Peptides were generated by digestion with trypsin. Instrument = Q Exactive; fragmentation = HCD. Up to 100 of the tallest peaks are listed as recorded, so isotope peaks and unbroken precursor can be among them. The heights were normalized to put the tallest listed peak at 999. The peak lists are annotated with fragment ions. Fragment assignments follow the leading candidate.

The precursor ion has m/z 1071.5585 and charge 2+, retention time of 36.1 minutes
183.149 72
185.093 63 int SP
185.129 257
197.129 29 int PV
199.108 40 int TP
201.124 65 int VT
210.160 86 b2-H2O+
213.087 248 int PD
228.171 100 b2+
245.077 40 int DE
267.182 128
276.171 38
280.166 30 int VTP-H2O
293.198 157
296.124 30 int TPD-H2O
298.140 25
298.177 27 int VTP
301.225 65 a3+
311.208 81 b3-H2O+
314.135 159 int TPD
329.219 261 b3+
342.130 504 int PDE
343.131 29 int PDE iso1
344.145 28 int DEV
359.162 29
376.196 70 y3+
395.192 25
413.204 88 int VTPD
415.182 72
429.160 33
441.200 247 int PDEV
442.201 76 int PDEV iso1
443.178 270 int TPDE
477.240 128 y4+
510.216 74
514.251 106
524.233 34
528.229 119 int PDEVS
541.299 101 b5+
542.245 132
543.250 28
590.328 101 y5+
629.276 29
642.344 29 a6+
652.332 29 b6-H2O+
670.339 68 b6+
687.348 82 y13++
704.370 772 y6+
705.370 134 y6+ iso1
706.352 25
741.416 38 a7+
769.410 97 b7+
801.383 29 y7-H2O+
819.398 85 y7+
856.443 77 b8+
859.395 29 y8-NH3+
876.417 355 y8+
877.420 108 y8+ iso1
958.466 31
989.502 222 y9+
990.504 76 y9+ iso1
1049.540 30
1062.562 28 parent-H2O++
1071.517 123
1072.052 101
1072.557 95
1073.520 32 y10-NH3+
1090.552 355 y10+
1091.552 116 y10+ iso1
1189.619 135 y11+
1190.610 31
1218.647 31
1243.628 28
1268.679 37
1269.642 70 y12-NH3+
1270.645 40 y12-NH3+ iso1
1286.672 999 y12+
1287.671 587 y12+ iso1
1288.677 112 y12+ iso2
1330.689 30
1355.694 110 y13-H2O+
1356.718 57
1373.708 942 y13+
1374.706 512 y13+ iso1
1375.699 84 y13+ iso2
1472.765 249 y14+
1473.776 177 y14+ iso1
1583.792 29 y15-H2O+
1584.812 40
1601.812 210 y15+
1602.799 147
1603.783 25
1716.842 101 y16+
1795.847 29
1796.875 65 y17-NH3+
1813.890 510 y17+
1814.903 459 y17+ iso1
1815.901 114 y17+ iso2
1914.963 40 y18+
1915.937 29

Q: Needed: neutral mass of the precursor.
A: Using (m/z − 1.00728) × 2, the mass is 2141.102 Da.

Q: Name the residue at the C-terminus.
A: That is arginine (R).

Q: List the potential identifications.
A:
  KVTPDEVSPVTLGDNLTSNR | 99%

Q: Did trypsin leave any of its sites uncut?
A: 1 left uncut: after K1.

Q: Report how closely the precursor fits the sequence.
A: The error is +2.8 ppm relative to the theoretical m/z of 1071.5555.

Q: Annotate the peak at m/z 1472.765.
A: The signal at m/z 1472.765 is annotated y14+: the last 14 residues (VSPVTLGDNLTSNR), charge 1+.

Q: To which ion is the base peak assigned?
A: At m/z 1286.672: y12+, corresponding to the last 12 residues (PVTLGDNLTSNR), charge 1+.